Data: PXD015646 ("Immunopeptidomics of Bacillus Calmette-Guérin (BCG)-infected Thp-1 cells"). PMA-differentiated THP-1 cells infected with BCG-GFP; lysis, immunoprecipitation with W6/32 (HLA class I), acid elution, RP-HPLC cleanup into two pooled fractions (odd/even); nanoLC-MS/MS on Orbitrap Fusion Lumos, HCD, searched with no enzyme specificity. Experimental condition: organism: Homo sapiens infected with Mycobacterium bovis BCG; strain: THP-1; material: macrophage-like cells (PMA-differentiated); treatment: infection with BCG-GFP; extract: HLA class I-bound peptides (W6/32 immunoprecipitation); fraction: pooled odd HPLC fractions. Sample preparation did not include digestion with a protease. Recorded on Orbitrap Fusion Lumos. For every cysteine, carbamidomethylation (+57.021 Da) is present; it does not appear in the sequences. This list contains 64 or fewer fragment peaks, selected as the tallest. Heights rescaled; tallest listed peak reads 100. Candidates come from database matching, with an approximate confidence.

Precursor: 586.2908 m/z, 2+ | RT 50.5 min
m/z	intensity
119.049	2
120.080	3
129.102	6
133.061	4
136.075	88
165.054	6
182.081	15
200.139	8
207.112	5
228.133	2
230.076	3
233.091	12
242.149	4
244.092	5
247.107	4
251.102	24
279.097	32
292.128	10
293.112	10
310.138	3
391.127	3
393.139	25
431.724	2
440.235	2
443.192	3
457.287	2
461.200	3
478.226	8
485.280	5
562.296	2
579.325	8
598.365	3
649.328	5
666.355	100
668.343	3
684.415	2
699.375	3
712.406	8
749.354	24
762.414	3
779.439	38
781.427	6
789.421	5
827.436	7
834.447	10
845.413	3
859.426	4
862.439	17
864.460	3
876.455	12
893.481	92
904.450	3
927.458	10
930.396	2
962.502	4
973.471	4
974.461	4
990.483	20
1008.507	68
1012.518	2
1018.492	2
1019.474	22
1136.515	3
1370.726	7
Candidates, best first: {"YDNISRIQY": "secure"}
Chemical formula: C52H78N14O17; Monoisotopic mass: 1170.5669 Da; Precursor error: +0.1 ppm; Matched intensity: 76%; Source protein: Histone-lysine N-methyltransferase SETDB2 (SETDB2, Q96T68); Residues: 477-485; Order not shown by the fragments: none
Peak labels:
136.075	immonium Y
182.081	y1
200.139	NI-CO internal
228.133	NI internal
230.076	DN internal
242.149	IQ internal
251.102	a2
279.097	b2
292.128	y2-H2O
293.112	y2-NH3
310.138	y2
393.139	b3
431.724	b7²⁺
485.280	SRIQ internal
562.296	y4-NH3
579.325	y4
649.328	y5-NH3
666.355	y5
749.354	b6
762.414	y6-NH3
779.439	y6
834.447	a7
845.413	b7-NH3
862.439	b7
876.455	y7-NH3
893.481	y7
973.471	b8-NH3
1008.507	y8